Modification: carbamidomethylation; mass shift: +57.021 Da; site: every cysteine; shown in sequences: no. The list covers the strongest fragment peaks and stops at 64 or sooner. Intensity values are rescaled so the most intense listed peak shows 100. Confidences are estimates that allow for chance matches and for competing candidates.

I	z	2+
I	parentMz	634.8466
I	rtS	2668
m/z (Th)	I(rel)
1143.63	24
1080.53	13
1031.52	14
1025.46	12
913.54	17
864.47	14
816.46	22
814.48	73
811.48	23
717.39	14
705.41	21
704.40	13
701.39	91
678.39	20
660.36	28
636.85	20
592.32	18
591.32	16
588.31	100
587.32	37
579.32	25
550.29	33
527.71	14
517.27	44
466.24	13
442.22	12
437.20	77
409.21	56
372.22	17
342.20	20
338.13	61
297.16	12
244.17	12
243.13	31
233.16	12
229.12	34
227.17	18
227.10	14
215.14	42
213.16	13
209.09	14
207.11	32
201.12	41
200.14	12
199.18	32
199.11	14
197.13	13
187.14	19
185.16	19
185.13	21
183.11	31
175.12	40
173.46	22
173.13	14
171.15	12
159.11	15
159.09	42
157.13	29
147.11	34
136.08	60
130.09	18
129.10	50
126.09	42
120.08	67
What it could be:
1. EPEVLIAGGLDR, probability 99%
PTMs: none
Calculated monoisotopic mass: 1267.6772 Da
Mass error: +1.1 ppm
Intensity explained: 32%
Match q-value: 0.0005
Measured neutral mass: 1267.679 Da
Stretches of unproven order: E1-P2, G8-D11
Peak assignments: 175.12: y1+, 199.11: a2+, 209.09: b2-H2O+, 227.10: b2+, 338.13: b3-H2O+, 342.20: internal EVL, 437.20: b4-H2O+, 517.27: y5+, 550.29: b5-H2O+, 588.31: y6+, 701.39: y7+, 814.48: y8+, 913.54: y9+

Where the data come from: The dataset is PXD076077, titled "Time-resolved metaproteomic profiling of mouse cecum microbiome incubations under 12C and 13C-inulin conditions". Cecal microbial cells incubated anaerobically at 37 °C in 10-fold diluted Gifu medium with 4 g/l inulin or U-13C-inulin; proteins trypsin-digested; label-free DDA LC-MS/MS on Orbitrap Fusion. Protease used: trypsin. Instrument: Orbitrap Fusion, HCD.